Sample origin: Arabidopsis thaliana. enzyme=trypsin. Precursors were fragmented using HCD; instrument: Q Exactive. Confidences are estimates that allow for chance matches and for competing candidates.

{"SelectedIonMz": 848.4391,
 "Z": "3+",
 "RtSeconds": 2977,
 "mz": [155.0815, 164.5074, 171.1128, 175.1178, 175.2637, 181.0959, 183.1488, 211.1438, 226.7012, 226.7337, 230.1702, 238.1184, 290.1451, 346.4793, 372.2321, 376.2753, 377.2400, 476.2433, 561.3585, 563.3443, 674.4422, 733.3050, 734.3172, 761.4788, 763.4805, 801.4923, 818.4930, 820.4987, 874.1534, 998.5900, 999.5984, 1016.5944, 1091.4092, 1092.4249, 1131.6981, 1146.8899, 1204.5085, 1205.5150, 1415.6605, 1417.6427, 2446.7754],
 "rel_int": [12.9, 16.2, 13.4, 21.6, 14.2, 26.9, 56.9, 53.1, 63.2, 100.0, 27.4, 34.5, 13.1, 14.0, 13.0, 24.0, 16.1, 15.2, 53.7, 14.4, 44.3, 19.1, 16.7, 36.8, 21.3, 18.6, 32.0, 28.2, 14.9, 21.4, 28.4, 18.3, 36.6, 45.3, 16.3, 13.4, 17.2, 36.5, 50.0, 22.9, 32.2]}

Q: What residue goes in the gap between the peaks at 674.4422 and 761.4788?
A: The spacing of 87.0366 matches serine (S), whose residue mass is 87.0320.

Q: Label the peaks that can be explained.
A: 175.1178 y1 | 290.1451 y2 | 238.1184 y4^2+ | 733.3050 y6 | 1091.4092 y10 | 1204.5085 y11 | 377.2400 b1 | 561.3585 b3 | 674.4422 b4 | 761.4788 b5 | 818.4930 b6 | 1016.5944 b8 | 998.5900 b8-H2O | 230.1702 whole tag | 734.3172 y6 isotope | 1092.4249 y10 isotope

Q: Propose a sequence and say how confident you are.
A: (tmt)-FAILSGPTIPIIGEGDEEANDR (very strong, 99%)

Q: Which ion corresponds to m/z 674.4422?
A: Peak at m/z 674.4422, assigned b4: the first 4 residues (FAIL), charge 1+.

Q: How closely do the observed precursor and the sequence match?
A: The error is -6.4 ppm relative to the theoretical m/z of 848.4445.

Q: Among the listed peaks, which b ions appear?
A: b1, b3, b4, b5, b6 and b8.